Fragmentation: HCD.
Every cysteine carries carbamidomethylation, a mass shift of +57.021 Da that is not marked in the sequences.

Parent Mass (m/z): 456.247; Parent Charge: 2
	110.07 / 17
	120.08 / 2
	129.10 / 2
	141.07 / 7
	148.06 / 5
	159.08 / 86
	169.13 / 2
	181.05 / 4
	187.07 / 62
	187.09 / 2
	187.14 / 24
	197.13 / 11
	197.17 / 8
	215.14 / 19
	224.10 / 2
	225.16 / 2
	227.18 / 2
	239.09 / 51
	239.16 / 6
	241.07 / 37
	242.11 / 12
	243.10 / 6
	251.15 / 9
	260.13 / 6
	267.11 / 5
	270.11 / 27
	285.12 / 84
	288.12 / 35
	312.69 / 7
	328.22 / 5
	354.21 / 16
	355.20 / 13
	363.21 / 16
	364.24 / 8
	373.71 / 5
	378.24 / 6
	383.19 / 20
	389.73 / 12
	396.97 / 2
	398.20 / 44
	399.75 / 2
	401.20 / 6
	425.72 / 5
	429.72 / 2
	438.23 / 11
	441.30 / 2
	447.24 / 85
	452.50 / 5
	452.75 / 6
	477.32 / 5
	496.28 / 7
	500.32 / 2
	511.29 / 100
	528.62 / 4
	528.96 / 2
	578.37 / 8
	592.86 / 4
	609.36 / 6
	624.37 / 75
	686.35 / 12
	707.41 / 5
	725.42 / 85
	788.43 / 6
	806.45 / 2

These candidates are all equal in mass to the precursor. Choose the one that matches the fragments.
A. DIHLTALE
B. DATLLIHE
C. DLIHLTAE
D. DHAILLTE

DATLLIHE, option B.

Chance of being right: 99%
Fragment assignments: 110.07 -> immonium H, 148.06 -> y1, 159.08 -> a2, 187.07 -> b2, 187.14 -> internal TL-CO, 197.13 -> internal TL-H2O, 215.14 -> internal TL, 227.18 -> internal LL, 251.15 -> internal IH, 260.13 -> a3, 267.11 -> y2-H2O, 270.11 -> b3-H2O, 285.12 -> y2, 288.12 -> b3, 312.69 -> y5++, 328.22 -> internal TLL, 354.21 -> y6-H2O++, 363.21 -> y6++, 364.24 -> internal LIH, 373.71 -> b7-H2O++, 383.19 -> b4-H2O, 389.73 -> y7-H2O++, 398.20 -> y3, 401.20 -> b4, 441.30 -> internal TLLI, 447.24 -> precursor-H2O++, 477.32 -> internal LLIH, 496.28 -> b5-H2O, 511.29 -> y4, 609.36 -> b6-H2O, 624.37 -> y5, 707.41 -> y6-H2O, 725.42 -> y6